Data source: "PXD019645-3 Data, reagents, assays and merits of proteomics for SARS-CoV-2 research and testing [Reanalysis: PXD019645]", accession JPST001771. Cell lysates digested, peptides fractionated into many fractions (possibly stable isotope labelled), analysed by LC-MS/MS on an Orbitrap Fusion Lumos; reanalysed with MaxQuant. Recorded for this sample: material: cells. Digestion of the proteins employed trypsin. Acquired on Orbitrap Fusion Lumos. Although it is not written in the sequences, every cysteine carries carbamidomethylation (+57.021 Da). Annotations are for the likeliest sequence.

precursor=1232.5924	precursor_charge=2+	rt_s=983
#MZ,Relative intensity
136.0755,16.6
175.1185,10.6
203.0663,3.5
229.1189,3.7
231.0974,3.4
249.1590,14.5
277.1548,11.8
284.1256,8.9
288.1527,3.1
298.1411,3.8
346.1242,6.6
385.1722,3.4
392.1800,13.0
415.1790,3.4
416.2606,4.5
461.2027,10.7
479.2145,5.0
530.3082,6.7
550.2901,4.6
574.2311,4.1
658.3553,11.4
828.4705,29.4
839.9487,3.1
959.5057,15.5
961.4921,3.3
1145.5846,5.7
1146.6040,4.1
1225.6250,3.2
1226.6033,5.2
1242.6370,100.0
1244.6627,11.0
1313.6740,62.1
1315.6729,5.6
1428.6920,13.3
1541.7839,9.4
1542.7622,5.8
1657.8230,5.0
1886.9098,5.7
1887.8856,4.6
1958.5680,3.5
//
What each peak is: 175.1185 y1 +R, 416.2606 y3 +LQ, 530.3082 y4 +N, 658.3553 y5 +Q, 828.4705 y7 +GI, 959.5057 y8 +M, 1145.5846 y9 +W, 1242.6370 y10 +P, 1313.6740 y11 +A, 1428.6920 y12 +D, 1541.7839 y13 +L, 1886.9098 y16 +TED, 277.1548 b2 +YL, 392.1800 b3 +D, 479.2145 b4 +S, 461.2027 b4-H2O, 249.1590 a2, 203.0663 internal-DS, 229.1189 internal-LD, 231.0974 internal-TE, 284.1256 internal-DAP, 288.1527 internal-SVT, 346.1242 internal-TED, 415.1790 internal-PWM, 136.0755 imm. Y
Interpretation: YLDSVTEDLDAPWMGIQNLQR - secure
Mods: none
Elemental formula: C108H166N28O36S
Monoisotopic mass: 2463.1740 Da
Precursor error: -1.5 ppm
Matched intensity: 84%
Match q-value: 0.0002
Order not shown by the fragments: Y1-L2, T6-D8, G15-I16, L19-Q20